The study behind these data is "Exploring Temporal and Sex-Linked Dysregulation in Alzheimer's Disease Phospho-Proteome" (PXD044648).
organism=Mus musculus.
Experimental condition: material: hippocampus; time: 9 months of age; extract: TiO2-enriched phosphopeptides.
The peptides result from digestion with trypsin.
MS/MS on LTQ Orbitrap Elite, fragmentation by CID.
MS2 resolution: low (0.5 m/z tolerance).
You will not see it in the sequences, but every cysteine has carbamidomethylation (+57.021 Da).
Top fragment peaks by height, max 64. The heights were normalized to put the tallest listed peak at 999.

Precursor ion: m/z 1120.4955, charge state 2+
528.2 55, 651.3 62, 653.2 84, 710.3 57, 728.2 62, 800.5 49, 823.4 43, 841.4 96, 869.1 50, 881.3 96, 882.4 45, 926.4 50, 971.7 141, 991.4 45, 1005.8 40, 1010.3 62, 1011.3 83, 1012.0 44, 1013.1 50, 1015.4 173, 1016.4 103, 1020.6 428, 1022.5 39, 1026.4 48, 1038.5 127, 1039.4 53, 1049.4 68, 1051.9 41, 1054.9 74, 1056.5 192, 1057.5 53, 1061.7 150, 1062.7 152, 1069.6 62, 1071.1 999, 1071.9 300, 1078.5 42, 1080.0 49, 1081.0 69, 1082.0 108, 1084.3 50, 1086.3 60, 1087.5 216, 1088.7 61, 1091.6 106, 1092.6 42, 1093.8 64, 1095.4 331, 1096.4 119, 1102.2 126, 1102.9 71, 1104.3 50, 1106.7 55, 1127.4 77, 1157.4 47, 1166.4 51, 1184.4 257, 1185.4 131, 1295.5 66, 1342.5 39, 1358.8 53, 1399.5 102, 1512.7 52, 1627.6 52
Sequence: LSPWEDLSQAPTM[Oxidation]DS[Phospho]PLEK
Conf.: highly likely, 95%
Alternatives: LSPWEDLSQAPT[Phospho]M[Oxidation]DSPLEK - less likely, 5%
Localization is not certain.
Mods: oxidation on M13 and phosphorylation on S15 | Calculated mass: 2238.9756 Da | Mass error: +0.4 ppm | Intensity explained: 56% | Source protein: Phospholipid phosphatase-related protein type 2 (Plppr2, Q8VCY8) | Neutral mass: 2238.976 Da | Residues whose order the peaks leave open: L1-S2, P3-E5, S8-Q9, T12-D14, S15-K19
Fragment matches for the first candidate:
651.3	y12-H3PO4++
653.2	y5
710.3	b6-H2O
728.2	b6
823.4	b7-H2O
841.4	b7
971.7	y17-H3PO4++ or y16++
1015.4	y9-H3PO4
1016.4	y8
1020.6	y17++
1038.5	b9-H2O
1056.5	b9
1057.5	b9 isotope
1071.1	precursor-H3PO4++
1086.3	y10-H3PO4
1095.4	y9-H2O
1127.4	b10
1166.4	y10-H2O
1184.4	y10
1185.4	y10 isotope
1295.5	y11-NH3
1399.5	y12
1512.7	y13
1627.6	y14